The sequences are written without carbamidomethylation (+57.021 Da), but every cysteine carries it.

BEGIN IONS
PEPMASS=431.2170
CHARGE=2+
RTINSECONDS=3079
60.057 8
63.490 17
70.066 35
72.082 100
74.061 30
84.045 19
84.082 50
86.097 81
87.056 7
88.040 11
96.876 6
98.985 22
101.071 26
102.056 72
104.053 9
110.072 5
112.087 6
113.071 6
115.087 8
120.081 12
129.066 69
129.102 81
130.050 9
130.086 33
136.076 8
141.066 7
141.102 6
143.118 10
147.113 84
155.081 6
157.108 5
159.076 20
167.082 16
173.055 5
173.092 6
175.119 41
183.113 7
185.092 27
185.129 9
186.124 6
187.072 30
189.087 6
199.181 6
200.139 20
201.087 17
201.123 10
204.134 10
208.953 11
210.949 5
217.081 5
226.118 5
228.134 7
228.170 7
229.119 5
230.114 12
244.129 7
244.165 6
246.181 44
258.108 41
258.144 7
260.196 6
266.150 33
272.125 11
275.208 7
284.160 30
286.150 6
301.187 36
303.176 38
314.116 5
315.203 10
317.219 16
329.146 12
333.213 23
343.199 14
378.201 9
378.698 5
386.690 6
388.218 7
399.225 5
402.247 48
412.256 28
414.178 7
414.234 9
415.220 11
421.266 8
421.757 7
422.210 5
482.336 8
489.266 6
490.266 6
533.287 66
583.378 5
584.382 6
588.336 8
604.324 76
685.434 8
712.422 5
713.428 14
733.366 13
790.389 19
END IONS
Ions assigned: 175.12 y1 +R; 303.18 y2 +Q; 402.25 y3 +V; 533.29 y4 +M; 604.32 y5 +A; 733.37 y6 +E; 790.39 y7 +G; 129.07 b2 +AG; 258.11 b3 +E; 329.15 b4 +A; 157.11 y1-H2O; 286.15 y2-NH3; 386.69 y7-H2O^2+; 101.07 a2; 230.11 a3; 422.21 parent-H2O^2+; 72.08 imm V; 84.05 imm E-H2O; 102.06 imm E; 104.05 imm M; 112.09 imm R-NH3
Best match: AGEAMVQR (99%)
PTMs: none; Chemical formula: C34H60N12O12S; Calculated mass: 860.4174 Da; Error: +2.3 ppm; Explained intensity: 36%; Cleavages seen: 7 of 7; Neutral mass: 860.419 Da

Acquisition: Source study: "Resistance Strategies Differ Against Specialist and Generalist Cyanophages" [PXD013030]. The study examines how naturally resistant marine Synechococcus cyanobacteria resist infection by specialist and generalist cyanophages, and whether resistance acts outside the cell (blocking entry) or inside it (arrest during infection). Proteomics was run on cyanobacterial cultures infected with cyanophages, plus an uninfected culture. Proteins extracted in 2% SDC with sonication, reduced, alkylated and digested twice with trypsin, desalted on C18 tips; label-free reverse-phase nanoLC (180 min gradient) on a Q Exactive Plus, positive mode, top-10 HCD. Conditions of this sample: organism: Synechococcus; treatment: cyanophage infection. Cleaved with trypsin. Fragmentation was done with HCD.